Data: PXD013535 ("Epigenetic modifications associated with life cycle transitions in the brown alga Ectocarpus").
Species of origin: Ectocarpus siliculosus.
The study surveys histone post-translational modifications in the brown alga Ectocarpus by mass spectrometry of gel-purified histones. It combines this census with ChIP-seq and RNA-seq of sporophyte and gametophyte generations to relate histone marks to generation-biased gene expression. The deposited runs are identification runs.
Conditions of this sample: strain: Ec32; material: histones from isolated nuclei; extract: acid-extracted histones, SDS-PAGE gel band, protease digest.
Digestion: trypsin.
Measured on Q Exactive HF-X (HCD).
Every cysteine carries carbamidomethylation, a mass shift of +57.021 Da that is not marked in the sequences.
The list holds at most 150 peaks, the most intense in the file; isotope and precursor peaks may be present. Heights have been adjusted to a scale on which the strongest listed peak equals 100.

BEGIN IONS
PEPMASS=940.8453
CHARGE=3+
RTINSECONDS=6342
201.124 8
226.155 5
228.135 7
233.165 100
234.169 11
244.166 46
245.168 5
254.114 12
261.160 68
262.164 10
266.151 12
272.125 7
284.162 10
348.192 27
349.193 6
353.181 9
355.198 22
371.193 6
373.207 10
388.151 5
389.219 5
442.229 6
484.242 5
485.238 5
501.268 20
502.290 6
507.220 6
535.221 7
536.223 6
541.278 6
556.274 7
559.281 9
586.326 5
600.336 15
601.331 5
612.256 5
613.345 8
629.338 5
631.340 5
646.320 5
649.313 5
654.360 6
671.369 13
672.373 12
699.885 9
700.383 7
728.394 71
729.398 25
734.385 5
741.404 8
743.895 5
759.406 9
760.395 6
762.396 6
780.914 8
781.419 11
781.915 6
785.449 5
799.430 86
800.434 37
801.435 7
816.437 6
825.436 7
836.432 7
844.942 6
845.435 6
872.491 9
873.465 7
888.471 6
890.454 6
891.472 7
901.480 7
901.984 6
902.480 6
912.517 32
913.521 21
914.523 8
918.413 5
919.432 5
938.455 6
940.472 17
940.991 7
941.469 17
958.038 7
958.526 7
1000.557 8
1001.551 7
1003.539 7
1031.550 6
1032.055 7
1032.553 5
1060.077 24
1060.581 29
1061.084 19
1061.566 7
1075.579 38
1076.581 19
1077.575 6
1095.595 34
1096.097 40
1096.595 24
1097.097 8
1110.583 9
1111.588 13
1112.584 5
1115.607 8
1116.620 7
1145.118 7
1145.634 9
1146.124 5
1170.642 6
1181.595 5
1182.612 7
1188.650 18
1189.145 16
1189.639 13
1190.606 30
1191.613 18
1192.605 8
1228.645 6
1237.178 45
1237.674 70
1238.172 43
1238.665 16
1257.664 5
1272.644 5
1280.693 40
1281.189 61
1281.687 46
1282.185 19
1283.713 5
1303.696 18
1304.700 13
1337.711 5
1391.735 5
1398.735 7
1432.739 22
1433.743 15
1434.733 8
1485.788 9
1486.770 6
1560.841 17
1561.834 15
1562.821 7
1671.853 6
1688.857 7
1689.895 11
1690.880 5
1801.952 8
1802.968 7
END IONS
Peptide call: FLSPSVAGFLLQKELDYLAGAVQEPK - near certain, 99%
Calculated mass: 2819.5109 Da; Error: +1.1 ppm; Cleavages seen: 24 of 25; From protein: Phosphoglycerate kinase (Esi_0151_0005, D8LFP9); Residues: 209-234; Protein's organism: Ectocarpus siliculosus; Observed mass: 2819.514 Da; Residues the ladder does not order: F1-L2
What each peak is:
LS internal	201.124
y2-H2O	226.155
VQ internal	228.135
a2	233.165
a2 isotope	234.169
y2	244.166
y2 isotope	245.168
SPS-H2O internal	254.114
b2	261.160
b2 isotope	262.164
PSV-H2O internal	266.151
SPS internal	272.125
PSV internal	284.162
b3	348.192
b3 isotope	349.193
y3-H2O	355.198
SPSV internal	371.193
y3	373.207
AGFL internal	389.219
y4-NH3	484.242
y4	501.268
y5	600.336
b6-H2O	613.345
b6	631.340
y6	671.369
y6 isotope	672.373
y7	728.394
y7 isotope	729.398
b8-H2O	741.404
b8	759.406
y14++	780.914
y8-H2O	781.419
y8	799.430
y8 isotope	800.434
y8 2nd isotope	801.435
y15-NH3++	836.432
y15++	844.942
b16++	873.465
b9-H2O	888.471
y16++	901.480
y16++ isotope	901.984
y16++ 2nd isotope	902.480
y9	912.517
y9 isotope	913.521
y9 2nd isotope	914.523
y17++	958.038
y18++	1031.550
y18++ isotope	1032.055
y18++ 2nd isotope	1032.553
y19++	1060.077
y19++ isotope	1060.581
y19++ 2nd isotope	1061.084
y10	1075.579
y10 isotope	1076.581
y20++	1095.595
y20++ isotope	1096.097
y20++ 2nd isotope	1096.595
y20++ 3rd isotope	1097.097
y21++	1145.118
y22++	1188.650
y22++ isotope	1189.145
y22++ 2nd isotope	1189.639
y11	1190.606
y11 isotope	1191.613
y23-NH3++	1228.645
y23++	1237.178
y23++ isotope	1237.674
y23++ 2nd isotope	1238.172
y23++ 3rd isotope	1238.665
y24++	1280.693
y24++ isotope	1281.189
y24++ 2nd isotope	1281.687
y24++ 3rd isotope	1282.185
y12	1303.696
y12 isotope	1304.700
b25++	1337.711
y13	1432.739
y13 isotope	1433.743
y14	1560.841
y14 isotope	1561.834
y15-NH3	1671.853
y15	1688.857
y16	1801.952
y16 isotope	1802.968